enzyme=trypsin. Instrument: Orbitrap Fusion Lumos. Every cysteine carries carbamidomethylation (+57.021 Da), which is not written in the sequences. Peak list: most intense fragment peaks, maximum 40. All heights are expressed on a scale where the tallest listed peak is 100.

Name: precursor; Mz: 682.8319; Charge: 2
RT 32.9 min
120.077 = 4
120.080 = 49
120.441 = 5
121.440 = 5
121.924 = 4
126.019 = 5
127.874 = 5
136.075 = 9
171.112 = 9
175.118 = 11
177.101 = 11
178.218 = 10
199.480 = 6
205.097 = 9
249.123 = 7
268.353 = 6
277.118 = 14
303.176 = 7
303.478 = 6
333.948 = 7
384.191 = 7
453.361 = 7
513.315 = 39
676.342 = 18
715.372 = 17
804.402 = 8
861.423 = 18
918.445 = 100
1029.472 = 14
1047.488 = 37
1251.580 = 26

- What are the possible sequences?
  IGFEGGQM[Dioxidation]PLQR (confidence 90%)

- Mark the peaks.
  120.080	imm F
171.112	b2+
175.118	y1+
177.101	int GF-CO
205.097	int GF
249.123	int FE-CO
277.118	int FE
303.176	y2+
513.315	y4+
676.342	y5+
804.402	y6+
861.423	y7+
918.445	y8+
1029.472	y9-H2O+
1047.488	y9+
1251.580	y11+

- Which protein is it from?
  Large ribosomal subunit protein uL15 (rplO, A5FN02), residues 49 to 60.

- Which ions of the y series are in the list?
  y1, y2, y4, y5, y6, y7, y8, y9 and y11.

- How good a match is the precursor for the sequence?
  Taking 682.8350 as the calculated m/z, the error equals -4.5 ppm.